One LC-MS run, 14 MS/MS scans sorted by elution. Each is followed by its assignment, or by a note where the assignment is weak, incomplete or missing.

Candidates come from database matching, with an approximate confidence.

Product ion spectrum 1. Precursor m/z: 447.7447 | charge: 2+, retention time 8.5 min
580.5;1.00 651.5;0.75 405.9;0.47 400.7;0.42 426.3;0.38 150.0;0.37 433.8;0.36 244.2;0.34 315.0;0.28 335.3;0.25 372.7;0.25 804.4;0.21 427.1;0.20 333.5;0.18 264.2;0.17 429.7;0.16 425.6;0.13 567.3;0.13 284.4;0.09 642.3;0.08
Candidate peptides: no confident match

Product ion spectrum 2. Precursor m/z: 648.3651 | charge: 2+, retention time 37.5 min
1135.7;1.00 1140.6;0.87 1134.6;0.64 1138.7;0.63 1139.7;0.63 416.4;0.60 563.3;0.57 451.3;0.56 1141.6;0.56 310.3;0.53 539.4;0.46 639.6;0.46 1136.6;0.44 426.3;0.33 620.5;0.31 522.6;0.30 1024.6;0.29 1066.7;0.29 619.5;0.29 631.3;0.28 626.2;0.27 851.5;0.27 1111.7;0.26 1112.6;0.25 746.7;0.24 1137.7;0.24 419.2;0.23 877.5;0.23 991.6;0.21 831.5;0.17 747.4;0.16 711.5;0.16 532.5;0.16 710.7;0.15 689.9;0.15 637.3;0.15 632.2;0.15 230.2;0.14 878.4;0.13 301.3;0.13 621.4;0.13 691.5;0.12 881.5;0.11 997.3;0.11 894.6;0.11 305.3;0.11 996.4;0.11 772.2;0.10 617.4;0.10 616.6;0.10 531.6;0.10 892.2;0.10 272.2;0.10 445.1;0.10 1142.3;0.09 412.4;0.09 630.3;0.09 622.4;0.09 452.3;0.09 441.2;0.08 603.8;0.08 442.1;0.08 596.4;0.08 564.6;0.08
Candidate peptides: unknown

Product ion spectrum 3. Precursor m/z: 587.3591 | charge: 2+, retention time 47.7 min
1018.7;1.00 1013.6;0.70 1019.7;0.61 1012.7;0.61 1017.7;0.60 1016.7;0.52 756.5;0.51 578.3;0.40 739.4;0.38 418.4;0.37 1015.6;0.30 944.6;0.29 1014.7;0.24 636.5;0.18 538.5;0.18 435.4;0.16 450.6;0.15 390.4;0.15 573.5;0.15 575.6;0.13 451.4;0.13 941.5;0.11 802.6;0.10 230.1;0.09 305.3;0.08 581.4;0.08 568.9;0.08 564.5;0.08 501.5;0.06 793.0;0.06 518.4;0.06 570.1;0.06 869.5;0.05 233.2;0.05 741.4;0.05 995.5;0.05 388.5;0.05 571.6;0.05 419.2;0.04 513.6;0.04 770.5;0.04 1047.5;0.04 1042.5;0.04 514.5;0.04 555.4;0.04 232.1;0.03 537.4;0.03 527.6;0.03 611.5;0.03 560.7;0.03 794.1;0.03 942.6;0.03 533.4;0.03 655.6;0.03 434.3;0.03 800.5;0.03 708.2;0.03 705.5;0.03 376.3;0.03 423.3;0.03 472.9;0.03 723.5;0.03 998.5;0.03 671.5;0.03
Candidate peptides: no reliable match

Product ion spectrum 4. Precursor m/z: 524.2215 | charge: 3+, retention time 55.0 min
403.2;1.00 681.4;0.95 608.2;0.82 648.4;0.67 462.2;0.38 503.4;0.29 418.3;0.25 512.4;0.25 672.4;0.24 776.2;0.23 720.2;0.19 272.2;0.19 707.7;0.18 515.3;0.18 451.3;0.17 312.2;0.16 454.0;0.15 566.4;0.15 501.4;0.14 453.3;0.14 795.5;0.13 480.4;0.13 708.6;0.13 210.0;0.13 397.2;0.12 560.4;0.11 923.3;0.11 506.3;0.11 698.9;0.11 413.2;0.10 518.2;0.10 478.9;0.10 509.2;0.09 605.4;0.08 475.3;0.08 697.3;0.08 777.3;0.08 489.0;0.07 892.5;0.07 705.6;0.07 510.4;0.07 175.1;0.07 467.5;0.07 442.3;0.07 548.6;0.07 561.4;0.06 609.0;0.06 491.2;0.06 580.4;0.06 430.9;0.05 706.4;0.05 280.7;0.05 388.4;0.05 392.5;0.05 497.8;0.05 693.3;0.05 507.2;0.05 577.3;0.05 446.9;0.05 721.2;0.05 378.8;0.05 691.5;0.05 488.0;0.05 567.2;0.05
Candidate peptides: no peptide assigned

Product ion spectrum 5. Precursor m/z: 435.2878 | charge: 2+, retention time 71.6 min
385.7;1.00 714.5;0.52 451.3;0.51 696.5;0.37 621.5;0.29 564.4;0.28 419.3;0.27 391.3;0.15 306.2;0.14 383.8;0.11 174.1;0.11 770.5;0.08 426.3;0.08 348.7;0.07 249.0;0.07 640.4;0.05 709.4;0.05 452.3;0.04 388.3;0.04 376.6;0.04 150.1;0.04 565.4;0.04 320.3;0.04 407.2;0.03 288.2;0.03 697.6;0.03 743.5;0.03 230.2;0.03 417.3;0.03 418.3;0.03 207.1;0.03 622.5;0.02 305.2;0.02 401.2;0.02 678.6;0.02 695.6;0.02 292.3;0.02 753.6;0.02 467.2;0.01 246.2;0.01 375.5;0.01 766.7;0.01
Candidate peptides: unidentified

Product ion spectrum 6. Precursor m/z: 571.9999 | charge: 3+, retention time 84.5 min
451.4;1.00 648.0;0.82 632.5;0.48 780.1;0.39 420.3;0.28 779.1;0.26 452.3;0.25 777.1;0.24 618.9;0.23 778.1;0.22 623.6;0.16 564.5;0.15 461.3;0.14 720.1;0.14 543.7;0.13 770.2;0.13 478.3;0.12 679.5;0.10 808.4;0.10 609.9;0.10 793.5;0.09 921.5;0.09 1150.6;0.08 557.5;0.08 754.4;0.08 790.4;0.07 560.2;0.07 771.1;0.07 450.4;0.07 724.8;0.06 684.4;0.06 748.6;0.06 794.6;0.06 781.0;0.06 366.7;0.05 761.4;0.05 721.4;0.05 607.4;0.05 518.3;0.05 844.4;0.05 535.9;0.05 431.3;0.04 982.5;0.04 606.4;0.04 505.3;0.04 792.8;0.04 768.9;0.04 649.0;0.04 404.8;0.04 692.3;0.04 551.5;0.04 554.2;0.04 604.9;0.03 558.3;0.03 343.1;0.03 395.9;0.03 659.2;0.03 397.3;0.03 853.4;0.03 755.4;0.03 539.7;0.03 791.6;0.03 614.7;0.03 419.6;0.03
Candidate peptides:
- (tmtpro)-SLTDSLNDIK(tmtpro)	0.98
Explained peaks:
451.4;1.00[y1] 648.0;0.82[?] 632.5;0.48[b9^2+] 780.1;0.39[?] 420.3;0.28[?] 779.1;0.26[?] 452.3;0.25[y1 isotope] 777.1;0.24[?] 618.9;0.23[?] 778.1;0.22[?] 623.6;0.16[b9-H2O^2+] 564.5;0.15[y2] 461.3;0.14[b6^2+] 720.1;0.14[?] 543.7;0.13[?] 770.2;0.13[?] 478.3;0.12[?] 679.5;0.10[y3] 808.4;0.10[b5] 609.9;0.10[?] 793.5;0.09[y4] 921.5;0.09[b6] 1150.6;0.08[b8] 557.5;0.08[?] 754.4;0.08[?] 790.4;0.07[b5-H2O] 560.2;0.07[?] 771.1;0.07[?] 450.4;0.07[?] 724.8;0.06[?] 684.4;0.06[?] 748.6;0.06[?] 794.6;0.06[y4 isotope] 781.0;0.06[?] 366.7;0.05[?] 761.4;0.05[?] 721.4;0.05[b4] 607.4;0.05[?] 518.3;0.05[b7^2+] 844.4;0.05[?] 535.9;0.05[?] 431.3;0.04[?] 982.5;0.04[?] 606.4;0.04[b3] 505.3;0.04[b2] 792.8;0.04[?] 768.9;0.04[?] 649.0;0.04[?] 404.8;0.04[b5^2+] 692.3;0.04[?] 551.5;0.04[?] 554.2;0.04[?] 604.9;0.03[?] 558.3;0.03[?] 343.1;0.03[?] 395.9;0.03[?] 659.2;0.03[?] 397.3;0.03[y4^2+] 853.4;0.03[?] 755.4;0.03[?] 539.7;0.03[?] 791.6;0.03[?] 614.7;0.03[?] 419.6;0.03[?]

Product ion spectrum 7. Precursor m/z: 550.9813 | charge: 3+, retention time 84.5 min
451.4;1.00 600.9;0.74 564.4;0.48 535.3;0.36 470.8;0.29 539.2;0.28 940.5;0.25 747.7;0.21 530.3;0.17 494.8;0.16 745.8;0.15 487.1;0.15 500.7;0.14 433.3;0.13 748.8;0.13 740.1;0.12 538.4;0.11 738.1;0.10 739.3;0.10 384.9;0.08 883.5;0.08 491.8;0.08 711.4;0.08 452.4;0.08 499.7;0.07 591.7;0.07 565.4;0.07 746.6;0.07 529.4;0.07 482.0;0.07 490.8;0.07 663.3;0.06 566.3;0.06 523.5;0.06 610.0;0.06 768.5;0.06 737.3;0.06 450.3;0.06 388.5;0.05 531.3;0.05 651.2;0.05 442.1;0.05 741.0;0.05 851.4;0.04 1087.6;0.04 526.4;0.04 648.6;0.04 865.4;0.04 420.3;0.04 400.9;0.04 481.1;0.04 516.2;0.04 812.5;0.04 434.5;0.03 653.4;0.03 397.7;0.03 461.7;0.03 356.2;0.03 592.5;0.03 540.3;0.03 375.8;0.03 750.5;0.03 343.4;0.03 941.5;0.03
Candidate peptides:
- (tmtpro)-RMPPPGEMK(tmtpro)	0.95
Explained peaks:
451.4;1.00[y1] 600.9;0.74[b8^2+] 564.4;0.48[a2 or y2-H2O] 535.3;0.36[b7^2+] 470.8;0.29[b6^2+] 539.2;0.28[?] 940.5;0.25[b6] 747.7;0.21[?] 530.3;0.17[y7^2+] 494.8;0.16[?] 745.8;0.15[?] 487.1;0.15[?] 500.7;0.14[?] 433.3;0.13[?] 748.8;0.13[?] 740.1;0.12[?] 538.4;0.11[?] 738.1;0.10[?] 739.3;0.10[?] 384.9;0.08[y4^2+ or b4-H2O^2+] 883.5;0.08[b5] 491.8;0.08[?] 711.4;0.08[y3] 452.4;0.08[y1 isotope] 499.7;0.07[?] 591.7;0.07[?] 565.4;0.07[?] 746.6;0.07[?] 529.4;0.07[?] 482.0;0.07[?] 490.8;0.07[?] 663.3;0.06[?] 566.3;0.06[?] 523.5;0.06[?] 610.0;0.06[?] 768.5;0.06[?] 737.3;0.06[?] 450.3;0.06[?] 388.5;0.05[?] 531.3;0.05[?] 651.2;0.05[?] 442.1;0.05[?] 741.0;0.05[?] 851.4;0.04[?] 1087.6;0.04[?] 526.4;0.04[?] 648.6;0.04[?] 865.4;0.04[y5] 420.3;0.04[?] 400.9;0.04[?] 481.1;0.04[?] 516.2;0.04[?] 812.5;0.04[?] 434.5;0.03[?] 653.4;0.03[?] 397.7;0.03[?] 461.7;0.03[?] 356.2;0.03[?] 592.5;0.03[?] 540.3;0.03[?] 375.8;0.03[?] 750.5;0.03[?] 343.4;0.03[?] 941.5;0.03[b6 isotope]

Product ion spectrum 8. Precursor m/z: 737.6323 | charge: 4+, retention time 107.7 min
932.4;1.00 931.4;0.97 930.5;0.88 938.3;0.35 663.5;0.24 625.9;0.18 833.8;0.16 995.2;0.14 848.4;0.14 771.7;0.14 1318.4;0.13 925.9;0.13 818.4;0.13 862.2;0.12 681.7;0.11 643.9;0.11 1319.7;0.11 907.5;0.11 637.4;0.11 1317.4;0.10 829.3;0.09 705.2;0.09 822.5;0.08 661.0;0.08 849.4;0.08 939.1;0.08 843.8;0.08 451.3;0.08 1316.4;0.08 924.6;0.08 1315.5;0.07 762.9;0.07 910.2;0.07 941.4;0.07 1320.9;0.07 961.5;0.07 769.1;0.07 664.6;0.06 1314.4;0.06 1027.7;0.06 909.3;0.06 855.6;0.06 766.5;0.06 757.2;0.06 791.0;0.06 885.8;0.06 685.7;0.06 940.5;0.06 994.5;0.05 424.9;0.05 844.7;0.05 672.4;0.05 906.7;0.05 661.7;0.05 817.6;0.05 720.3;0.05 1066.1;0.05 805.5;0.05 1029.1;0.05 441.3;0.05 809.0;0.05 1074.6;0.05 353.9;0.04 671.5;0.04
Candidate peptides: no peptide assigned

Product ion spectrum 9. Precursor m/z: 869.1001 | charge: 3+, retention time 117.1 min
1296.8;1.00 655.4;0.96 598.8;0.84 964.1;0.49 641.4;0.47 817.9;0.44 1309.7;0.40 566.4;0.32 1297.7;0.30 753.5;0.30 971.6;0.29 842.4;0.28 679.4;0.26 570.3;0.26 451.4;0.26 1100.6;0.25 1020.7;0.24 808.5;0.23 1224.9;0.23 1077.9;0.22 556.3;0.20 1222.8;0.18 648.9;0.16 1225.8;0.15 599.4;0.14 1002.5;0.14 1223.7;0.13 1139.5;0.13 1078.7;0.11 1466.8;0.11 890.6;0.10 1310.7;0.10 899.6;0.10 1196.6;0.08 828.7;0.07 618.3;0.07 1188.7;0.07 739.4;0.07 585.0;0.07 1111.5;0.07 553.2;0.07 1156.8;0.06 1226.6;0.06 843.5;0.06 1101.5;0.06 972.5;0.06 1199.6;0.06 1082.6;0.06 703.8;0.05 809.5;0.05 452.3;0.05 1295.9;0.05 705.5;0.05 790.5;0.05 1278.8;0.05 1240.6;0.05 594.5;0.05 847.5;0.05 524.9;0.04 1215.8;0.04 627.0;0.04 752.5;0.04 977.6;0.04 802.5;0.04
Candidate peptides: unknown

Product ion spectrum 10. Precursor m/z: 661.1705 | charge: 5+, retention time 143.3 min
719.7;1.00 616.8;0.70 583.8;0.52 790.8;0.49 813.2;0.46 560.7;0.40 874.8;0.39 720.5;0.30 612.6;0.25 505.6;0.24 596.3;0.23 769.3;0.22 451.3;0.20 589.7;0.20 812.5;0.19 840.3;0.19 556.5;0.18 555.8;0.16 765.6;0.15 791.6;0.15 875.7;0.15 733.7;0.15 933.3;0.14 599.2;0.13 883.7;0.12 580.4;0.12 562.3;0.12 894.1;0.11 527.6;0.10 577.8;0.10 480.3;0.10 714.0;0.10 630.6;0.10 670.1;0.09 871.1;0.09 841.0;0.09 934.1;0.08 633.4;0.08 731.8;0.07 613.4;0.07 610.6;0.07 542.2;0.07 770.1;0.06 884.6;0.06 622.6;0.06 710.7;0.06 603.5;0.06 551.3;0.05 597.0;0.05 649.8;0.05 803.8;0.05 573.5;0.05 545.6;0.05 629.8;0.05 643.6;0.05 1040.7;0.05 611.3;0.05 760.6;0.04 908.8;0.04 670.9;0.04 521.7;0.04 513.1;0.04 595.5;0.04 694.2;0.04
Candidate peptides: none found

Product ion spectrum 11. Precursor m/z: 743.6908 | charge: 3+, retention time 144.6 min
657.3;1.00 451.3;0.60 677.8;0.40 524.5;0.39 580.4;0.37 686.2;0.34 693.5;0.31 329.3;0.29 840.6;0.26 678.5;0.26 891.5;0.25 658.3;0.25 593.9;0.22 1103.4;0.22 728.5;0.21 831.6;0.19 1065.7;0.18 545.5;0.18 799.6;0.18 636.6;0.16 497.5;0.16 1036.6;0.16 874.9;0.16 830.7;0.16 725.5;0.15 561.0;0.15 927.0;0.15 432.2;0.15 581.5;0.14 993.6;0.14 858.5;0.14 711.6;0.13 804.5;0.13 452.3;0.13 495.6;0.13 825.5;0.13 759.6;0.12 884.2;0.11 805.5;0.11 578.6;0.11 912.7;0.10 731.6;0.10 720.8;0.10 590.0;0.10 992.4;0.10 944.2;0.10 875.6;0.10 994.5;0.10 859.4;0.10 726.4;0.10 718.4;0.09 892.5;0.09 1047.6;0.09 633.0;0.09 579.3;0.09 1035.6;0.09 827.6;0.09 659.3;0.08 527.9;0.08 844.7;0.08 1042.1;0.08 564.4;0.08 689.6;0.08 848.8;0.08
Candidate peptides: unidentified

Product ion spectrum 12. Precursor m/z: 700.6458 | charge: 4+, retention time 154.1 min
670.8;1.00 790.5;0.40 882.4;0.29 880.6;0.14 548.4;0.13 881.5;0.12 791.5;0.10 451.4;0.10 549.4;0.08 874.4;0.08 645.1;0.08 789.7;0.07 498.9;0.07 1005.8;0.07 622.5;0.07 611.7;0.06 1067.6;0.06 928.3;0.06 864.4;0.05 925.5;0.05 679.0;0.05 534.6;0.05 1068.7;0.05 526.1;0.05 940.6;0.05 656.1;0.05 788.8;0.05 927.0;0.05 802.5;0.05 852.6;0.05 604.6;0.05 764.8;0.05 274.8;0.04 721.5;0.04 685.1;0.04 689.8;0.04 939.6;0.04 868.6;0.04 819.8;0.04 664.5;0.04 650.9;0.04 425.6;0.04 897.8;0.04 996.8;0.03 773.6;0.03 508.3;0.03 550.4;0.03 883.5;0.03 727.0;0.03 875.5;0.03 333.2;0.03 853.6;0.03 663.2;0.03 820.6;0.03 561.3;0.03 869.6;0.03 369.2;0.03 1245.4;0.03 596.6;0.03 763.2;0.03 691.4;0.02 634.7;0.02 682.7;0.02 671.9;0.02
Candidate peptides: not identified

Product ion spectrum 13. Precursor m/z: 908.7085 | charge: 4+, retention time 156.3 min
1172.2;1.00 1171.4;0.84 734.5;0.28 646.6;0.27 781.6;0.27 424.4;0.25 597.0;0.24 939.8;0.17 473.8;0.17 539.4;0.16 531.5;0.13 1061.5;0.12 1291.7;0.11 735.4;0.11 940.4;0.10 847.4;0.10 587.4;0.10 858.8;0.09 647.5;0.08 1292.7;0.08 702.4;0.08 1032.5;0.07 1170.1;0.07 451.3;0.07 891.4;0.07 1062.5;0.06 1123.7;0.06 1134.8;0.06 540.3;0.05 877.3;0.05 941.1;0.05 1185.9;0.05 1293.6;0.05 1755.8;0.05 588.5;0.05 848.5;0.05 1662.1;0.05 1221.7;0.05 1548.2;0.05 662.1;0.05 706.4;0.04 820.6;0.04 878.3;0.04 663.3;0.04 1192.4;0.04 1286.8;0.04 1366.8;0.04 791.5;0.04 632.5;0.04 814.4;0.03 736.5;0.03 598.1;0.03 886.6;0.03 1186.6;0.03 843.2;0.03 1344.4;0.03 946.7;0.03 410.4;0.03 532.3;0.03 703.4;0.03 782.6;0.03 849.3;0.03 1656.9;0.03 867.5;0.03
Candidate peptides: unidentified

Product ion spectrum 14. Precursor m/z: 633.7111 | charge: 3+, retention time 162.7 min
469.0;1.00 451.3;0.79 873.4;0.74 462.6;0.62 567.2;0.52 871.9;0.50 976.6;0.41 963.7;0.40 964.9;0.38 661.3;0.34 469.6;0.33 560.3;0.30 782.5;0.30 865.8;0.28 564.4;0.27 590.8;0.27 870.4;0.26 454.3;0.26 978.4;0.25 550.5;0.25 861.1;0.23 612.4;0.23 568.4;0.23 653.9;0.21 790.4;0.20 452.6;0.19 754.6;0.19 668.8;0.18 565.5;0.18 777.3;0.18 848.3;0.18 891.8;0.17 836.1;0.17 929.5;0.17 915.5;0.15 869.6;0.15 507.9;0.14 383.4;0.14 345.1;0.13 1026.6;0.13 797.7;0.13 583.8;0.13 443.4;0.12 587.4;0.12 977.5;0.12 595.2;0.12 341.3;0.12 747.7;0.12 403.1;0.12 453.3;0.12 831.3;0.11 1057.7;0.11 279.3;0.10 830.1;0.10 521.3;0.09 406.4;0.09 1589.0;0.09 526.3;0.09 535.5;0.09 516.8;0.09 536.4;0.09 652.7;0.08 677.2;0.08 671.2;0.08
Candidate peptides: no reliable match

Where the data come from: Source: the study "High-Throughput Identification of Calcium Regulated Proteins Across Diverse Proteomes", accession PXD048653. Sample from Homo sapiens. Proteome integral solubility alteration (PISA) thermal stability assays were used to find proteins whose thermostability changes with calcium, across human cell lysate, yeast lysate and mouse mitochondria. In these runs, HEK293T lysates treated with EGTA, calcium, magnesium or calcium plus magnesium were heated over a 42-62 °C gradient, and the soluble fractions were TMTpro-multiplexed and fractionated. Experimental condition: strain: HEK293T; material: cell lysate, soluble fraction after heating; treatment: thermal gradient 42-62 °C (PISA); fraction: 3. Protein digestion was performed with trypsin. Run on Orbitrap Eclipse, fragmented with CID. The fragment scans are low resolution (about ±0.5 m/z).